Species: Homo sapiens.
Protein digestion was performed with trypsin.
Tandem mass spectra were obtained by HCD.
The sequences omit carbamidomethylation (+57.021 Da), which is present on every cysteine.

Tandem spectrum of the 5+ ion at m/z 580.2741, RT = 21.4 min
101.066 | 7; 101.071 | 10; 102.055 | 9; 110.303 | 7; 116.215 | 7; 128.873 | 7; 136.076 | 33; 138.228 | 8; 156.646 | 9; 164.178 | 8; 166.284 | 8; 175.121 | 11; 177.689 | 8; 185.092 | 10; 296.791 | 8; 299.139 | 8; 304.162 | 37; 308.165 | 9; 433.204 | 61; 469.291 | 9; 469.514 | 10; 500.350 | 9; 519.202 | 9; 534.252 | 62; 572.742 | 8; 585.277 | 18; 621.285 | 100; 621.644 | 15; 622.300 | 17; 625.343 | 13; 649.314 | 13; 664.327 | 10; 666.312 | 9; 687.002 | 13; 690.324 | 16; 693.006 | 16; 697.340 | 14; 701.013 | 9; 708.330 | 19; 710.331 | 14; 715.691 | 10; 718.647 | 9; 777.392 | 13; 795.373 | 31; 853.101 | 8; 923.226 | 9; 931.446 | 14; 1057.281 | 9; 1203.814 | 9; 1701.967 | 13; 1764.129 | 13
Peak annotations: 175.121 [y1], 304.162 [y2], 433.204 [y3], 534.252 [y4], 621.285 [y5], 708.330 [y12++], 185.092 [int PS], 101.071 [imm. Q], 102.055 [imm. E], 136.076 [imm. Y]
Assignment: IPSQAQEYGHKENKISYQ[Deamidated]SSSTEER - 35%; IPSQAQEYGHKEN[Deamidated]KISYQSSSTEER - 25%; IPSQAQ[Deamidated]EYGHKENKISYQSSSTEER - 15%; IPSQ[Deamidated]AQEYGHKENKISYQSSSTEER - 15%
These differ only in where the modification sits.
Neutral mass: 2896.334 Da